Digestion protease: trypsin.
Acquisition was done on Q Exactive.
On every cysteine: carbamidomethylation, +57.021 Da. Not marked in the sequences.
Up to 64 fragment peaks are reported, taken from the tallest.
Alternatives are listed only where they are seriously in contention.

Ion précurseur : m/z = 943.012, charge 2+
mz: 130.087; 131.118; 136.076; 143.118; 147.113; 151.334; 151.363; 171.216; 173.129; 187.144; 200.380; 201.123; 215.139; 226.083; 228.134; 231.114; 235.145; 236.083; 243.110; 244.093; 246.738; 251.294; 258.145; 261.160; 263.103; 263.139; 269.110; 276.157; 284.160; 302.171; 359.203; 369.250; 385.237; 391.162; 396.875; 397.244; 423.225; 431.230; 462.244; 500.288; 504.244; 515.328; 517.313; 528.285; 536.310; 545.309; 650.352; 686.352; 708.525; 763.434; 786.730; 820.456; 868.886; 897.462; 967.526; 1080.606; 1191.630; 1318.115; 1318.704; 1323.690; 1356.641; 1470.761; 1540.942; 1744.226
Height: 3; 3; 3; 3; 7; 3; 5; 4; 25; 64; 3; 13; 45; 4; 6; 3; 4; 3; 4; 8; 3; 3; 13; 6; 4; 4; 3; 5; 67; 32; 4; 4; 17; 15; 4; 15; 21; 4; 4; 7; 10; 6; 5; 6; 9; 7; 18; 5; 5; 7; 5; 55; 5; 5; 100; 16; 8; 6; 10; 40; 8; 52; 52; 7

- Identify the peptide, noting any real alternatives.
  TLSIFDQIFGLNLFEK 99%

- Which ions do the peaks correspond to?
  130.087 y1-17
147.113 y1
173.129 internal-LS-28
187.144 a2
201.123 internal-LS
215.139 b2
228.134 internal-LN
244.093 internal-DQ
258.145 y2-18
261.160 internal-IF
263.103 internal-FD
276.157 y2
284.160 b3-18
302.171 b3
391.162 internal-FDQ
397.244 b4-18
423.225 y3
504.244 internal-IFDQ
536.310 y4
650.352 y5
763.434 y6
820.456 y7
967.526 y8
1080.606 y9
1191.630 y10-17
1323.690 y11
1470.761 y12

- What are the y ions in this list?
  y1, y2, y3, y4, y5, y6, y7, y8, y9, y11 and y12.

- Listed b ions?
  b2 and b3.

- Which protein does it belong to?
  Cysteine--tRNA ligase (cysS, A0A0B7GS82, Treponema phagedenis), residues 409 to 424.

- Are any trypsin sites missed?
  None were missed.